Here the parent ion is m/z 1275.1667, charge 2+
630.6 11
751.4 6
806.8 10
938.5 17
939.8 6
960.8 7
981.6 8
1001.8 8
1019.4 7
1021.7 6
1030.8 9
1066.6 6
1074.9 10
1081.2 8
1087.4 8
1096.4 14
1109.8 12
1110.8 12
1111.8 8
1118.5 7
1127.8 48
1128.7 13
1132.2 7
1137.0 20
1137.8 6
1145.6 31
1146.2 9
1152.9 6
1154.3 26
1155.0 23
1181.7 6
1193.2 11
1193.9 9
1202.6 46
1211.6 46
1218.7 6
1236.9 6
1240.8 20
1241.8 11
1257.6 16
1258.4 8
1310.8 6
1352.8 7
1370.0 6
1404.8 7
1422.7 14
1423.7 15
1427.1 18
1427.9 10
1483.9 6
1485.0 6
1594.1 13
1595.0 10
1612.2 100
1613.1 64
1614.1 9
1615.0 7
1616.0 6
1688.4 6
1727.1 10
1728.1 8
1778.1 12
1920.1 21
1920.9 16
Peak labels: 630.6 y6 | 1030.8 y9 +RED | 1127.8 y10 +P | 1240.8 y11 +I | 1370.0 y12 +E | 1427.1 y13 +G | 1612.2 y15 +GK | 806.8 y15²⁺ | 1727.1 y16 +D | 1019.4 y18²⁺ +YF | 1154.3 y21²⁺ +AAQ | 1218.7 y22²⁺ +E | 938.5 b8 | 1422.7 b13 | 1920.1 b17 | 960.8 b17²⁺ | 1096.4 b20²⁺ +VAT | 1202.6 b22²⁺ +VL | 1352.8 y12-NH3 | 1594.1 y15-H2O | 1404.8 b13-H2O | 1109.8 y10-H2O or y20-H2O²⁺ | 1145.6 b21²⁺ or y21-H2O²⁺ | 1128.7 y10+i | 1241.8 y11+i | 1423.7 b13+i | 1427.9 y13+i | 1595.0 y15-H2O+i | 1613.1 y15+i | 1728.1 y16+i | 1920.9 b17+i
Proposed peptides:
1) IEAAQYFDGKGEIPREDVATVLK - 0.99
PTMs: none
Precursor mass error: +0.6 ppm
Intensity explained: 65%
Protein match: Uncharacterized protein (NWMN_2048, A0A0H3KI18)
Residues: 165-187

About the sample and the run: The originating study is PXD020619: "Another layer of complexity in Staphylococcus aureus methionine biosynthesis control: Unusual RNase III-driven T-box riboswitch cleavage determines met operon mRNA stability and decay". The sample was obtained from Staphylococcus aureus subsp. aureus str. Newman. Conditions of this sample: strain: Newman; material: cells; medium: chemically defined medium without methionine; treatment: methionine addition after methionine deprivation; dose: 10 mM methionine; time: 240 min after methionine addition; method: Orbitrap Elite, label-free. Protein cleavage by trypsin. Tandem mass spectra were obtained by CID. Fragment m/z values are accurate only to about 0.5.